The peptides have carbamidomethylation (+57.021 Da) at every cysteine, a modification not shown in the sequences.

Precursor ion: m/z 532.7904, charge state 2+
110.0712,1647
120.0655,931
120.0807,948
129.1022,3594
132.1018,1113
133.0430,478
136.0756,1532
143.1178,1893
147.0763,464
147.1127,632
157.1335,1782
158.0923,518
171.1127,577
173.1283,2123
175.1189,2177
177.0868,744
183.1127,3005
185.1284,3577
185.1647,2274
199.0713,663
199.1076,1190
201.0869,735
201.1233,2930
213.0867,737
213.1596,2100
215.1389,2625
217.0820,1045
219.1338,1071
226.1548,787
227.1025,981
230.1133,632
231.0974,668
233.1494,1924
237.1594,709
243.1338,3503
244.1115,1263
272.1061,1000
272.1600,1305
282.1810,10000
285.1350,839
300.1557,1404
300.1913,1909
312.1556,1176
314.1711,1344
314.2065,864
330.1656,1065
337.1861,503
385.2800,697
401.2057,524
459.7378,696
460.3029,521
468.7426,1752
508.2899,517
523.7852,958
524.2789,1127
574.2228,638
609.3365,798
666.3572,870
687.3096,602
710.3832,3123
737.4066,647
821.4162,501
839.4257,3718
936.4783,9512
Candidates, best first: {"KPETTYAVR": "99%"}
Calculated mass: 1063.5662 Da
Error: +0.0 ppm
Matched intensity: 28%
Neutral mass: 1063.566 Da
Annotated peaks: {"Y immonium": 136.0756, "y1-NH3+": 158.0923, "y1+": 175.1189, "b2+": 226.1548, "b3-H2O+": 337.1861, "y8-H2O++": 459.7378, "y8++": 468.7426, "y4+": 508.2899, "precursor-H2O++": 523.7852, "precursor-NH3++": 524.2789, "y5+": 609.3365, "y6+": 710.3832, "y7-H2O+": 821.4162, "y7+": 839.4257, "y8+": 936.4783}

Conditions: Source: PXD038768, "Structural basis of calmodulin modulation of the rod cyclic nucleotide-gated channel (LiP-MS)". Species sampled: Bos taurus. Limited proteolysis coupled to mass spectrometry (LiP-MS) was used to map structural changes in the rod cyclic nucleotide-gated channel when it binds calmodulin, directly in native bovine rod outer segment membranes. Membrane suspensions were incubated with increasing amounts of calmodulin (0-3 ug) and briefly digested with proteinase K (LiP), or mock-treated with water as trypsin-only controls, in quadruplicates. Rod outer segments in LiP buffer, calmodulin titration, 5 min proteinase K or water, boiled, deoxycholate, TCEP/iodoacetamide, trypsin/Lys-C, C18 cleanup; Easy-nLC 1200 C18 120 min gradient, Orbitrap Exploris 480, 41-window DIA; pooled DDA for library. The sample: material: rod outer segment membranes. The proteins had been digested by trypsin. Peptides were fragmented with HCD and the spectra were recorded on Orbitrap Exploris 480.